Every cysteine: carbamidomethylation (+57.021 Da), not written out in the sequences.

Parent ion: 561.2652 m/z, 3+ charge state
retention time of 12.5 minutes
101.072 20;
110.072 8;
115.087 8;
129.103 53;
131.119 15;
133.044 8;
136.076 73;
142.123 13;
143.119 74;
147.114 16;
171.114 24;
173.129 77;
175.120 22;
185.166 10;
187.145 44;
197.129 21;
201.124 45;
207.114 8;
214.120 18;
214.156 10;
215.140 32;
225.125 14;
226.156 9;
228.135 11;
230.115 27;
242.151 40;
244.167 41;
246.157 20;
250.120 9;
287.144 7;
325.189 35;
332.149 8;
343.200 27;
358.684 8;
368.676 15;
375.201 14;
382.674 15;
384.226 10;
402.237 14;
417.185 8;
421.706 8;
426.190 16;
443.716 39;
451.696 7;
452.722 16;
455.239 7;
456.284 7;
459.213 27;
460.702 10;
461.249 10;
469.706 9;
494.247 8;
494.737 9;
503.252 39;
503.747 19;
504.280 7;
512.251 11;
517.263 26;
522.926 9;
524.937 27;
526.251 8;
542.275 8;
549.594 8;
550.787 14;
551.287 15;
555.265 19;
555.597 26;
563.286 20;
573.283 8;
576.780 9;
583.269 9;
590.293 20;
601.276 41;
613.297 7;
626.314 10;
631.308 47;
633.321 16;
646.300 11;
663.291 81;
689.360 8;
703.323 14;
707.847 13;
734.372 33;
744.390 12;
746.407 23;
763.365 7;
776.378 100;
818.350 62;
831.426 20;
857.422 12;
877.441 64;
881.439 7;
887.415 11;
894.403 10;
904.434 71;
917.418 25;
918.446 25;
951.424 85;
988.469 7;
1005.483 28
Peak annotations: 147.114: y1 +K | 244.167: y2 +P | 402.237: y4 +GT | 517.263: y5 +N(+0.98) | 631.308: y6 +N | 744.390: y7 +L | 831.426: y8 +S | 522.926: y14^3 | 601.276: b5 | 382.674: b6^2 +Y | 426.190: b7^2 +S | 469.706: b8^2 +S | 526.251: b9^2 +L | 583.269: b10^2 +N | 129.103: y1-H2O | 226.156: y2-H2O | 384.226: y4-H2O | 613.297: y6-H2O | 417.185: b7-H2O^2 | 460.702: b8-H2O^2 | 573.283: a5 | 555.265: precursor-H2O^3 | 555.597: precursor-NH3^3 | 110.072: imm(H) | 136.076: imm(Y)
Putative peptide: DGKYHYSSLNN(+0.98)GTPK (high)
Modified residues: deamidation on N11
Error: -0.4 ppm
Explained intensity: 23%
Cleavages seen: 10 of 14
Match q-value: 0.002
Neutral mass: 1680.774 Da
Order not shown by the fragments: G2-H5, G12-T13

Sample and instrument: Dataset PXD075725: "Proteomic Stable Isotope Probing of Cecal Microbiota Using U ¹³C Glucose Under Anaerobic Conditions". Sample conditions: organism: mouse cecal microbiota; treatment: 100% U-13C glucose labelling; medium: deoxygenated M9 medium with 0.3 g/L sodium thioglycolate; setting: anaerobic incubation. Protease used: trypsin. Instrument and fragmentation method: Orbitrap Fusion Lumos, HCD.